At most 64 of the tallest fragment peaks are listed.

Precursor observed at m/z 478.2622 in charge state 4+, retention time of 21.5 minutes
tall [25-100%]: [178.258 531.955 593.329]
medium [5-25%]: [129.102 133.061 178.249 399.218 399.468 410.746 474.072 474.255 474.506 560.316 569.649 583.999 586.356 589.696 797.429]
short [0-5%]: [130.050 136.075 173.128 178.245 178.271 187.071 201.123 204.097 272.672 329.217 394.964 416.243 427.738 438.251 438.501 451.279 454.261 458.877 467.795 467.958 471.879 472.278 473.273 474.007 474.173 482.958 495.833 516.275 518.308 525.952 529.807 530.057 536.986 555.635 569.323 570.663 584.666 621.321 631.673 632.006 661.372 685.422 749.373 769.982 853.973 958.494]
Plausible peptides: {"RMKKYLSKTGREDIAN": "99%"}
Mods: none
Formula: C81H140N26O25S
Monoisotopic mass: 1909.0204 Da
Precursor error: -0.4 ppm
Intensity explained: 40%
Backbone bonds with an ion: 8 of 15
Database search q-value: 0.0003
Protein's organism: Homo sapiens
Marked peaks: 531.955 [b13^3] | 593.329 [b15^3] | 133.061 [y1] | 569.649 [b14^3] | 399.218 [b3-NH3] | 797.429 [b13^2] | 560.316 [b9-NH3^2] | 410.746 [b6^2] | 853.973 [b14^2] | 272.672 [b4^2] | 187.071 [y2-NH3] | 204.097 [y2] | 518.308 [b8^2] | 416.243 [b3] | 454.261 [b7^2] | 136.075 [Imm-Y] | 474.007 [parent-NH3^4] | 329.217 [LSK internal]

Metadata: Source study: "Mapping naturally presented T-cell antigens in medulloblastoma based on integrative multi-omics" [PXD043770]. Sample species: Homo sapiens. Sample conditions: material: brain tumor tissue; clinical group: medulloblastoma; extract: HLA class II immunoprecipitation (Tü39 and L243). Sample preparation did not include digestion with a protease. Measured on Orbitrap Fusion Lumos (HCD).